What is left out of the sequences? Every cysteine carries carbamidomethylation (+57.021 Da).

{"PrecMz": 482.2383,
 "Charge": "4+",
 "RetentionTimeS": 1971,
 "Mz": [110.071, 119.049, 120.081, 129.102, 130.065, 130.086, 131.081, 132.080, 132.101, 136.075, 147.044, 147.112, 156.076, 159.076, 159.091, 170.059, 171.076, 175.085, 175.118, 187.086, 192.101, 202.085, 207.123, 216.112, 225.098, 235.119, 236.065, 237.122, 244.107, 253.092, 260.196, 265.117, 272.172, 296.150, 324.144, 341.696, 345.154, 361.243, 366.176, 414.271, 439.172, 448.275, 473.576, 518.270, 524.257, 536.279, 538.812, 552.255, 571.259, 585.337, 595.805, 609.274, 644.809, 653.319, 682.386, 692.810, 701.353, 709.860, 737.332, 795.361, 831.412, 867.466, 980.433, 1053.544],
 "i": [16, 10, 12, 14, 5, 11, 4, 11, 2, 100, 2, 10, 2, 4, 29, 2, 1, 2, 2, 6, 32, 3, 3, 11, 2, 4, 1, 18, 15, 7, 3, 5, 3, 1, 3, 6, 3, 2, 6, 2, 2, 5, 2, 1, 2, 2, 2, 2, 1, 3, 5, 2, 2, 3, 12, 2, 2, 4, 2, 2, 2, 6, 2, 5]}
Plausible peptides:
1) YTGWLDHWGQPHSTIK (very strong, 99%)
Modifications: none
Theoretical neutral mass: 1924.9220 Da
Precursor error: +1.1 ppm
Explained intensity: 75%
Protein match: Beta-galactosidase (GLB1, P16278)
Protein's organism: Homo sapiens
Observed mass: 1924.924 Da
Assignments: imm H at 110.07; y1-H2O+ at 129.10; y1-NH3+ at 130.09; int. TG-CO at 131.08; imm Y at 136.08; y1+ at 147.11; int. TG at 159.08; imm W at 159.09; int. PH-CO at 207.12; int. GW-CO at 216.11; int. HS at 225.10; int. PH at 235.12; a2+ at 237.12; int. GW at 244.11; int. DH at 253.09; y2+ at 260.20; b2+ at 265.12; int. HW-CO at 296.15; int. HW at 324.14; y6++ at 341.70; int. TGW at 345.15; y3+ at 361.24; int. LDH at 366.18; int. DHW at 439.17; y4+ at 448.28; y12+++ at 473.58; y9-H2O++ at 518.27; int. PHSTI at 536.28; int. WLDH at 552.26; y5+ at 585.34; y10++ at 595.81; y11-NH3++ at 644.81; y11++ at 653.32; y6+ at 682.39; y12-NH3++ at 701.35; y12++ at 709.86; y14++ at 831.41; y8+ at 867.47; y9+ at 1053.54

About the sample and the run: The material is from Homo sapiens. The sample: material: urine; clinical group: healthy; extract: protein fraction (ultrafiltration retentate, digested); fraction: fraction 7-9; method: LC-MS/MS, Q Exactive. Fragmented by HCD.